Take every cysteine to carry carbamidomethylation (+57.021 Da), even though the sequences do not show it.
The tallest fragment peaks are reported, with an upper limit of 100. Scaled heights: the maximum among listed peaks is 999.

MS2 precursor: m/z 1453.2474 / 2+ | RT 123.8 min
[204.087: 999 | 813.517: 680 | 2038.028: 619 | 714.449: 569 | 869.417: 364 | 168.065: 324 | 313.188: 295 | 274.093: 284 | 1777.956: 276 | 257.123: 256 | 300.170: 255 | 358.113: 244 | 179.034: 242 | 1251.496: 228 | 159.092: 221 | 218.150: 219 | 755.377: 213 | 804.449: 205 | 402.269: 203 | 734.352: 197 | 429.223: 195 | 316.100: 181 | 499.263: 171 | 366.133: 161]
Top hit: WLAQQQNPYGGFASTQDTVVALQALAK, probable
Chemical formula: C131H201N35O40; Monoisotopic mass: 2904.4770 Da; Precursor error: +1.1 ppm; Intensity explained: 42%; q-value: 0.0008; Residues whose order the peaks leave open: W1-L2, A3-Q4, P8-V19, A21-Q23, A24-L25, A26-K27
Annotation: 813.517 (y8) | 714.449 (y7) | 869.417 (b7) | 313.188 (LAQ internal) | 300.170 (b2) | 159.092 (immonium W) | 218.150 (y2) | 755.377 (b6) | 402.269 (y4) | 499.263 (b4)

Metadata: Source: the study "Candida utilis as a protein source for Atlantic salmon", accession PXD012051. The sample was prepared from Salmo salar. Experimental condition: material: blood plasma. Peptides were generated by digestion with trypsin. Instrument = Q Exactive.